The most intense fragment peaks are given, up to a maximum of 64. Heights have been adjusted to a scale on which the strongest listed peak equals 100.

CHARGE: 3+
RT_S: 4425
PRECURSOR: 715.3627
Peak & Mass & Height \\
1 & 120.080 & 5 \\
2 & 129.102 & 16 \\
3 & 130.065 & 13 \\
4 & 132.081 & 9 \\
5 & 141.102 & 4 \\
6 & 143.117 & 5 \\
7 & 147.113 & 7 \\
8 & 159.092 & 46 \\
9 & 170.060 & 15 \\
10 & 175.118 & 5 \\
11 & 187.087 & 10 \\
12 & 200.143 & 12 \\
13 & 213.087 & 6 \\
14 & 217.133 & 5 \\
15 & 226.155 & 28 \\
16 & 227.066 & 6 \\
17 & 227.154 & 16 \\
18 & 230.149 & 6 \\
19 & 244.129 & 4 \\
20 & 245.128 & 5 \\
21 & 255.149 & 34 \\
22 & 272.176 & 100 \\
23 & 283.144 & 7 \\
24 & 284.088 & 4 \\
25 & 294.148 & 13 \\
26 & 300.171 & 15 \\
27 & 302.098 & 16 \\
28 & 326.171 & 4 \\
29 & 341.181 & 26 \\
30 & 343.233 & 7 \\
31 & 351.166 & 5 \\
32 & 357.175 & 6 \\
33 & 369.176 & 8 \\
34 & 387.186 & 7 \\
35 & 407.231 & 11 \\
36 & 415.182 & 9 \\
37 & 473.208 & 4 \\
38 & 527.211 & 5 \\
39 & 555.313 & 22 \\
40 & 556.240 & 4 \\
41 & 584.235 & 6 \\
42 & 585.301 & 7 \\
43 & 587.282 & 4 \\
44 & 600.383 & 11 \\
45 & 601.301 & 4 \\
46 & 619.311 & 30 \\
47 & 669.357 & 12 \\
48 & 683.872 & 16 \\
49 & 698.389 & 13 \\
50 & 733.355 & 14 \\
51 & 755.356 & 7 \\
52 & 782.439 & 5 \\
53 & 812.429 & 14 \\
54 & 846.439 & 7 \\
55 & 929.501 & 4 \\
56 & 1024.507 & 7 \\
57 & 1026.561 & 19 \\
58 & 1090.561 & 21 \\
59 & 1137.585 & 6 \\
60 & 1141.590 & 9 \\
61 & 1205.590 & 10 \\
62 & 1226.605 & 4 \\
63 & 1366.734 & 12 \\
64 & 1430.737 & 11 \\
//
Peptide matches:
#1 WIEDGIPKDPFLNPDLM(+15.99)K, 0.99
Formula: C99H150N22O29S; Monoisotopic mass: 2143.0660 Da; Mass error: +0.1 ppm; Intensity explained: 62%; Bonds covered: 10 of 17; Taxon: Homo sapiens; Observed mass: 2143.066 Da; Stretches of unproven order: W1-I2, E3-I6, P7-K8, P10-F11, P14-D15
Annotated peaks:
147.113,y1
294.148,y2
407.231,y3
619.311,y5
733.355,y6
846.439,y7
1090.561,y9
1205.590,y10
1430.737,y12
300.171,b2
129.102,y1-H2O
230.149,y2-CH4SO
343.233,y3-CH4SO
555.313,y5-CH4SO
601.301,y5-H2O
669.357,y6-CH4SO
782.439,y7-CH4SO
1026.561,y9-CH4SO
1141.590,y10-CH4SO
1366.734,y12-CH4SO
272.176,a2
284.088,internal EDG-H2O
302.098,internal EDG
326.171,internal PDL
341.181,internal PKD
415.182,internal IEDG
473.208,internal PDLM(+15.99)
585.301,internal PKDPF
698.389,internal PKDPFL
120.080,immonium F
159.092,immonium W

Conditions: Organism of origin: Homo sapiens. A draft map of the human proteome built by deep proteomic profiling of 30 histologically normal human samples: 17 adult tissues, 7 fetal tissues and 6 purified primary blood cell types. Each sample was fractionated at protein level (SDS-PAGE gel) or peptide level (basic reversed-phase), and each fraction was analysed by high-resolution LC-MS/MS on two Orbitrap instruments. Recorded for this sample: clinical group: histologically normal; time: adult; material: retina; extract: basic reversed-phase peptide fractionation; method: basic reversed-phase fractionation, LTQ Orbitrap Elite; fraction: 20. Protease for the digest: trypsin. Precursor fragmentation: HCD.